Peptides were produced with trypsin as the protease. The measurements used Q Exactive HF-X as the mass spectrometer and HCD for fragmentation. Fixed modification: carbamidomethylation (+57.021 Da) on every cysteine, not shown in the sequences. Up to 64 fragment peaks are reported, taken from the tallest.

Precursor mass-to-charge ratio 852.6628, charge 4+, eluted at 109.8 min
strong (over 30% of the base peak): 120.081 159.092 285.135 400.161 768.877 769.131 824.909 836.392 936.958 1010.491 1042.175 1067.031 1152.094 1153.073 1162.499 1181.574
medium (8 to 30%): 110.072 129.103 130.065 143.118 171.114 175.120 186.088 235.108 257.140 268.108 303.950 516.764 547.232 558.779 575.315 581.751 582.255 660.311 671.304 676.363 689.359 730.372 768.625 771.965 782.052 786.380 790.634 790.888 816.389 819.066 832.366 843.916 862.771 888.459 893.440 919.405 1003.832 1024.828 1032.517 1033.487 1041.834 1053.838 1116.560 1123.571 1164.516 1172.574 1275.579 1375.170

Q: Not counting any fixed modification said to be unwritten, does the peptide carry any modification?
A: No.

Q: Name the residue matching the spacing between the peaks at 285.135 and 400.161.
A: The match is aspartate (D): gap 115.026, residue mass 115.027.

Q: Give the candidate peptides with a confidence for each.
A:
- FHDFLGDSWGILFSHPRDFTPVCTTELGR | 0.99

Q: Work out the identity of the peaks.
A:
110.072,immonium H
120.081,immonium F
143.118,int. LG-CO
159.092,immonium W
171.114,int. LG
175.120,y(1)
235.108,int. FS
257.140,a(2)
285.135,b(2)
400.161,b(3)
516.764,y(9)++
547.232,b(4)
558.779,y(10)-NH3++
575.315,y(5)
581.751,b(10)++
582.255,b(10)++ isotope
660.311,b(5)
676.363,y(6)
816.389,y(14)-NH3++
824.909,y(14)++
832.366,b(7)
836.392,y(7)
893.440,y(15)++
919.405,b(8)
936.958,y(16)++
1010.491,y(17)++
1032.517,y(9)
1041.834,y(27)+++
1042.175,y(27)+++ isotope
1067.031,y(18)++
1123.571,y(19)++
1152.094,y(20)++
1162.499,b(10)
1275.579,b(11)

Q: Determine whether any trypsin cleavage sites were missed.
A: missed=1; after R17.